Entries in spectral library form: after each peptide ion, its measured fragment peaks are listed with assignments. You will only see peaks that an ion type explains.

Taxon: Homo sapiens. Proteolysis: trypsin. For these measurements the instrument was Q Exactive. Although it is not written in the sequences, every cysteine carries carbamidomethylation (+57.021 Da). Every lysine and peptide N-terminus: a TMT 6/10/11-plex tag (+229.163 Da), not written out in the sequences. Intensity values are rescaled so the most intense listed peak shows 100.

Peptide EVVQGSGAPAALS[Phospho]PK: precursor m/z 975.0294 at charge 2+
141.102,7 [internal AP-CO] 169.097,14 [internal AP] 230.170,100 [whole tag] 240.134,13 [internal APA] 331.217,19 [a1] 359.212,74 [b1]
376.275,32 [y1] 430.285,24 [a2] 458.280,70 [b2] 473.327,86 [y2] 529.353,10 [a3] 542.348,17 [y3-H3PO4]
557.348,53 [b3] 655.432,26 [y4-H3PO4] 657.413,5 [a4] 685.406,34 [b4] 726.473,11 [y5-H3PO4] 742.427,13 [b5]
797.508,4 [y6-H3PO4] 801.464,6 [a6] 829.461,16 [b6] 886.482,27 [b7] 894.558,44 [y7-H3PO4] 926.036,23 [prec-H3PO4++]
929.521,15 [a8] 939.510,5 [b8-H2O] 957.518,41 [b8] 965.597,5 [y8-H3PO4] 1022.610,3 [y9-H3PO4] 1097.613,4 [a10]
1125.610,10 [b10] 1166.668,8 [y11-H3PO4] 1196.646,9 [b11] 1294.723,3 [y12-H3PO4] 1378.750,4 [b13-H3PO4]
Certainty: 99%

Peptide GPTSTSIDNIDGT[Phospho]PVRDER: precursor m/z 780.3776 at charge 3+
112.086,7 [immonium R-NH3] 157.108,4 [y1-H2O] 158.092,4 [y1-NH3] 175.119,42 [y1] 227.066,5 [internal DE-H2O] 230.170,49 [whole tag]
245.076,5 [internal DE] 259.196,7 [a1] 286.151,5 [y2-H2O] 287.191,14 [b1] 304.161,100 [y2] 377.696,7 [y6-NH3++]
386.208,22 [y6++] 419.189,5 [y3] 456.237,26 [y8-H3PO4++] 468.255,12 [internal PVRD] 485.292,7 [b3] 513.751,6 [y9-H3PO4++]
544.329,5 [a4] 572.323,15 [b4] 645.375,6 [a5] 655.362,6 [b5-H2O] 673.369,11 [b5] 732.409,4 [a6]
742.393,15 [b6-H2O] 754.385,8 [y6-NH3] 760.401,21 [b6] 771.406,5 [y6] 873.488,6 [b7] 911.467,5 [y8-H3PO4]
988.512,24 [b8] 1102.553,13 [b9] 1330.666,7 [b11]
Certainty: 99%